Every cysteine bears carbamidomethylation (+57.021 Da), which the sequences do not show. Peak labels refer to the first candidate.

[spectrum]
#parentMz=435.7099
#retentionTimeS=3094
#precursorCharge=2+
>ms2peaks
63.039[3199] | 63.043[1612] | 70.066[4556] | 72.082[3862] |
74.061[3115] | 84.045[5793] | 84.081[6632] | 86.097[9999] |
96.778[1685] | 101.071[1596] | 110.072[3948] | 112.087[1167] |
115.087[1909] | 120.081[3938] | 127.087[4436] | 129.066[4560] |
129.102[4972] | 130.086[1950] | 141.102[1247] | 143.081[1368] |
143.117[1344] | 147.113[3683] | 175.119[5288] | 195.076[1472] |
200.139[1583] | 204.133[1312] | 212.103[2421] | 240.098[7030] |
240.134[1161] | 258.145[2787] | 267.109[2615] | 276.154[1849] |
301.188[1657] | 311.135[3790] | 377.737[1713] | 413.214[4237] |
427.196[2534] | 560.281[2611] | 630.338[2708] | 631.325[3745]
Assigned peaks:
  84.045 a1
  84.081 imm K-17
  101.071 imm Q
  110.072 imm H
  120.081 imm F
  129.102 y1-18
  130.086 y1-17
  147.113 y1
  212.103 a2
  240.098 b2
  258.145 y2-18
  276.154 y2
  311.135 b3
  413.214 y3
  427.196 p-17^2+
  560.281 y4
  631.325 y5
Ranking:
1. [Gln->pyro-Glu]-QQAFHEK, probability 0.99
Modifications: cyclisation to pyroglutamate on the N-terminus
Formula: C39H55N11O12
Calculated mass: 869.4032 Da
Precursor mass error: +2.4 ppm
Backbone bonds with an ion: 5 of 6
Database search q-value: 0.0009
Precursor neutral mass: 869.405 Da
Residues whose order the peaks leave open: Q1-Q2

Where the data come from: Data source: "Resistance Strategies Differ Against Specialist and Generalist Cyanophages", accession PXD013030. Sample conditions: organism: Synechococcus; treatment: cyanophage infection. Proteins were proteolysed with trypsin. Instrument and fragmentation method: Q Exactive, HCD.